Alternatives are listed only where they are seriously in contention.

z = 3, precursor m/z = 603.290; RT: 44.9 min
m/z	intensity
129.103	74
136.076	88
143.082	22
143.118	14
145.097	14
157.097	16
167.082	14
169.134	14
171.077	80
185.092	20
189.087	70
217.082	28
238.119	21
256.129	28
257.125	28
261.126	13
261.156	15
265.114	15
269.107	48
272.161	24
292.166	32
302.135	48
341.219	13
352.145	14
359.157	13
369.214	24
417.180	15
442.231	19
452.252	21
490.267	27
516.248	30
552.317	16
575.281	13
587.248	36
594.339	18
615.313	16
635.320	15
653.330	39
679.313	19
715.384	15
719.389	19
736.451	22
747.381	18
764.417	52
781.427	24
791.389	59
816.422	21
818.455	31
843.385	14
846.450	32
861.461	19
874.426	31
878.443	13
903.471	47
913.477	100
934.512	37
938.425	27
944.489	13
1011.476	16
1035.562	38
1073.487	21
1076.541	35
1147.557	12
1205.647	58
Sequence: TDPSALM[+15.9949]YPTYKYKN (high, 99%)
Formula: C82H122N18O26S | Calculated monoisotopic mass: 1806.8498 Da | Intensity explained: 34% | Backbone bonds with an ion: 7 of 14 | Protein match: Matrix metalloproteinase-20 (MMP20, O60882) | Protein positions: 238-252 | Observed mass: 1806.848 Da | Order not fixed by the main ion series: T1-D2, P3-M7, K12-Y13, K14-N15
Peak labels: y2 = 261.16 | y4 = 552.32 | y5 = 715.38 | y6 = 816.42 | y7 = 913.48 | y8 = 1076.54 | b2 = 217.08 | a2 = 189.09 | internal-PSA-H2O = 238.12 | internal-PSA = 256.13 | internal-SAL = 272.16 | internal-PSAL = 369.21 | internal-PTYK = 490.27 | internal-PSALM[+15.9949] = 516.25 | internal-PTYKY = 653.33 | internal-PSALM[+15.9949]Y = 679.31 | internal-PTYKYK = 781.43 | imm Y = 136.08

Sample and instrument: Sample from Homo sapiens. The peptides were analyzed without enzymatic digestion. Mass spectrometer: Q Exactive.